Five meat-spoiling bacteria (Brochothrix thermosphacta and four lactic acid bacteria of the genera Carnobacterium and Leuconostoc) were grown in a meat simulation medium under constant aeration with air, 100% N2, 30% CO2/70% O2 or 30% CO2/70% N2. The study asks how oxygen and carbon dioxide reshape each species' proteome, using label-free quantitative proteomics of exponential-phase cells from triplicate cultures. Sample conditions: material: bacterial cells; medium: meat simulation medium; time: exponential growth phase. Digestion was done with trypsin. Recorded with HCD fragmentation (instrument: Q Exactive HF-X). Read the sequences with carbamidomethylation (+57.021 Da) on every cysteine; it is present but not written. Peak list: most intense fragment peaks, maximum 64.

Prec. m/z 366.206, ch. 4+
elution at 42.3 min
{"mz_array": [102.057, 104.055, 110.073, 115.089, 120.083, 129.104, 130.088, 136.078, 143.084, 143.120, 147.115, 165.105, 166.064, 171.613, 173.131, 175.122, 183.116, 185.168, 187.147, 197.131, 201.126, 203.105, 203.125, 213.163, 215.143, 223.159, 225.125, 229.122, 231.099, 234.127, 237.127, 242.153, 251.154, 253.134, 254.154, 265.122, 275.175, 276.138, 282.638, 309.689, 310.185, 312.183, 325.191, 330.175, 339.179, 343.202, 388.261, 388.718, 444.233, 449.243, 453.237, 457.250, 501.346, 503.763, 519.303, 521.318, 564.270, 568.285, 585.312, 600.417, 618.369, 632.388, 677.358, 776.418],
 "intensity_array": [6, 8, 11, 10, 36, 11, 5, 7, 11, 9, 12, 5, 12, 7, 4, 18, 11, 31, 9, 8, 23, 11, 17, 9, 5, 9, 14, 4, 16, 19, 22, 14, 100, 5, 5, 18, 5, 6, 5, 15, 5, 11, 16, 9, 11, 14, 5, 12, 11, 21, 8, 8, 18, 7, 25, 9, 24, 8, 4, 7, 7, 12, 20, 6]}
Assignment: AAVTITEVIDHHR
Estimated probability: 99%
Other candidates: none in contention
Modified residues: none
Calculated monoisotopic mass: 1460.7736 Da
Backbone bonds with an ion: 11 of 12
Order not shown by the fragments: none
Peak labels:
m/z 102.057: imm(E)
m/z 110.073: imm(H)
m/z 115.089: a2
m/z 143.084: b2
m/z 175.122: y1
m/z 225.125: y3(2+)
m/z 242.153: b3
m/z 282.638: y4(2+)
m/z 312.183: y2
m/z 325.191: b4-H2O
m/z 330.175: y5-H2O(2+)
m/z 339.179: y5(2+)
m/z 343.202: b4
m/z 388.718: y6(2+)
m/z 444.233: y7-H2O(2+)
m/z 449.243: y3
m/z 453.237: y7(2+)
m/z 503.763: y8(2+)
m/z 564.270: y4
m/z 677.358: y5
m/z 776.418: y6